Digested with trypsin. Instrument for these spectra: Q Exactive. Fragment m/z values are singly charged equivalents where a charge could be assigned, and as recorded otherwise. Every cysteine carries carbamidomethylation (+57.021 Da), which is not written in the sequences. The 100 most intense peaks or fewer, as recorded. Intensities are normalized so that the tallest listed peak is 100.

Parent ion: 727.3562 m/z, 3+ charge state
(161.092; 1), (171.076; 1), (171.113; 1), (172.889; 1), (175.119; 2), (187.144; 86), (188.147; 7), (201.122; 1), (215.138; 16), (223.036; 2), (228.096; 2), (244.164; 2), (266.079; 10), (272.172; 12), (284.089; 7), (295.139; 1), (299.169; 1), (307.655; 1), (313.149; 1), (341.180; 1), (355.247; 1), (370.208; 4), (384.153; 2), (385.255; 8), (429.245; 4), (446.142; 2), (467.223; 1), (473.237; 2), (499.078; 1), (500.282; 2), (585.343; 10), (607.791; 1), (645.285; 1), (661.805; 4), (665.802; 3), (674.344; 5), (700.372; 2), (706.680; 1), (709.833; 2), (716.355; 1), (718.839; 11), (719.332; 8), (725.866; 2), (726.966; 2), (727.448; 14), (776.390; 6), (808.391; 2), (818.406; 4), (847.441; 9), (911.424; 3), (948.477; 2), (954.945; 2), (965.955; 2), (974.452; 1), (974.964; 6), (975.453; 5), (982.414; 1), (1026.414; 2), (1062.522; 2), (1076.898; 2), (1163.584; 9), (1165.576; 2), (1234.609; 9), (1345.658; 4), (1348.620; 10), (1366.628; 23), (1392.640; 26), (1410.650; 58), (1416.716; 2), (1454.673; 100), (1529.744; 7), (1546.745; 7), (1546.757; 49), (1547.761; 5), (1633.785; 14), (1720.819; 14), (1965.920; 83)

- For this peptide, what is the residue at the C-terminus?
  K, lysine.

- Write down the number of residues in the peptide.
  It has 21 residues.

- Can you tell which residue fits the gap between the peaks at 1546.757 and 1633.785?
  Measured gap 87.028 versus residue mass 87.032: a match to serine (S).

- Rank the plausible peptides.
  TIGSTSSPSQATNTFDRPQGK
Probability: 0.99

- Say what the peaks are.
  171.11 IG internal | 187.14 a2 | 188.15 a2 13C | 215.14 b2 | 244.16 a3 | 295.14 PSQ-H2O internal | 313.15 PSQ internal | 341.18 b4-H2O | 429.25 y4 | 585.34 y5 | 700.37 y6 | 716.36 y13-H2O^2 | 808.39 y15-H2O^2 | 847.44 y7 | 911.42 y17^2 | 948.48 y8 | 954.95 y18^2 | 974.45 y19-H2O^2 | 974.96 y19-NH3^2 | 1062.52 y9 | 1163.58 y10 | 1234.61 y11 | 1345.66 y12-NH3 | 1529.74 y14-NH3 | 1546.76 y14 | 1547.76 y14 13C | 1633.79 y15 | 1720.82 y16 | 1965.92 y19

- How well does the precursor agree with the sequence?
  That is an error of -1.7 ppm, since the calculated m/z is 727.3575.